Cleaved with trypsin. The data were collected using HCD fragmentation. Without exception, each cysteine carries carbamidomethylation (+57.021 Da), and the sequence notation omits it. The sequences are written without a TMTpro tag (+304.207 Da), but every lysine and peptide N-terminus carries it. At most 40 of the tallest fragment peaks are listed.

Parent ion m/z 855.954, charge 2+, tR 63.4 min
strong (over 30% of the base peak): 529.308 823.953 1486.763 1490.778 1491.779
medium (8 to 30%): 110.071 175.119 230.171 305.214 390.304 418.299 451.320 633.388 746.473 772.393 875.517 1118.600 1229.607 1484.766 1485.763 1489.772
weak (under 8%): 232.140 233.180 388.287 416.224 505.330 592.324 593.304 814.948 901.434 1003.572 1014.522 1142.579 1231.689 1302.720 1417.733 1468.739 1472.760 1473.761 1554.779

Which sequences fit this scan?
ISQLEQDLASM[Oxidation]R
Estimated confidence: 99%
Other possibilities: none

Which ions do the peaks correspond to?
{"175.119": "y_1", "305.214": "tag ion", "390.304": "a_1", "416.224": "y_4-CH4SO", "418.299": "b_1", "505.330": "b_2", "529.308": "y_5-CH4SO", "593.304": "y_5", "633.388": "b_3", "746.473": "b_4", "772.393": "y_7-CH4SO", "823.953": "parent-CH4SO^2", "875.517": "b_5", "901.434": "y_8-CH4SO", "1003.572": "b_6", "1014.522": "y_9-CH4SO", "1118.600": "b_7", "1142.579": "y_10-CH4SO", "1229.607": "y_11-CH4SO", "1231.689": "b_8", "1302.720": "b_9"}

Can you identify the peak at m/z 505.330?
For m/z 505.330, the assignment is b_2: the first 2 residues (IS), charge 1+.

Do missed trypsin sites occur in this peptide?
None were missed.

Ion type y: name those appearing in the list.
y1 and y5.

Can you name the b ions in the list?
b1, b2, b3, b4, b5, b6, b7, b8 and b9.